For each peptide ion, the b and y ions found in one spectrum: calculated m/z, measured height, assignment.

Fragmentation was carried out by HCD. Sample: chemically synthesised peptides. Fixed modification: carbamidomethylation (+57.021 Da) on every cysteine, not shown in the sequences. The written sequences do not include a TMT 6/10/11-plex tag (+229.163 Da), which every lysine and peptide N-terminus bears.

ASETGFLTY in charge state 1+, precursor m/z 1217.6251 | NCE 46
182.081 40 y1
283.129 30 y2
301.207 999 b1
388.239 749 b2
517.282 879 b3
618.330 410 b4
675.351 320 b5
822.419 20 b6

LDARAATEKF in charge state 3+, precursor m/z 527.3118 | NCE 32
166.086 160 y1
343.213 150 b4 2+
377.221 30 y4 2+
378.732 270 b5 2+
412.739 20 y5 2+
414.250 370 b6 2+
464.774 200 b7 2+
523.344 999 y2
529.296 549 b8 2+
652.387 470 y3
685.419 90 b4
707.925 100 b9 2+
753.434 519 y4
756.457 140 b5
824.472 280 y5
827.494 130 b6
895.509 170 y6
928.541 40 b7
1057.584 70 b8

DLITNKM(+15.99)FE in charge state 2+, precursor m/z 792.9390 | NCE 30
295.129 20 y2
345.197 999 b1
442.164 20 y3
458.281 699 b2
571.365 669 b3
572.361 799 b6 2+
645.878 360 b7 2+
672.413 180 b4
719.412 300 b8 2+
786.456 100 b5
913.465 50 y5
1014.513 130 y6
1127.597 50 y7
1240.681 70 y8

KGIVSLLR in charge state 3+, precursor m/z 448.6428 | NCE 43
175.119 999 y1
288.203 70 y2
294.218 60 b1 2+
322.728 190 b2 2+
379.270 559 b3 2+
401.287 40 y3
428.805 559 b4 2+
472.321 919 b5 2+
488.319 180 y4
528.863 100 b6 2+
585.405 70 b7 2+
587.388 140 y5
644.450 20 b2
700.472 70 y6
757.493 190 y7
856.602 30 b4
943.634 40 b5

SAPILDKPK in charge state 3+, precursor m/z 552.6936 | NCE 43
317.202 619 b1
376.276 719 y1
388.239 649 b2
415.797 709 y3 2+
473.328 999 y2
485.292 100 b3
529.852 70 y5 2+
592.376 100 b7 2+
598.376 210 b4
634.921 260 y7 2+
670.439 80 y8 2+
711.460 110 b5
826.487 450 b6
830.586 60 y3
945.613 60 y4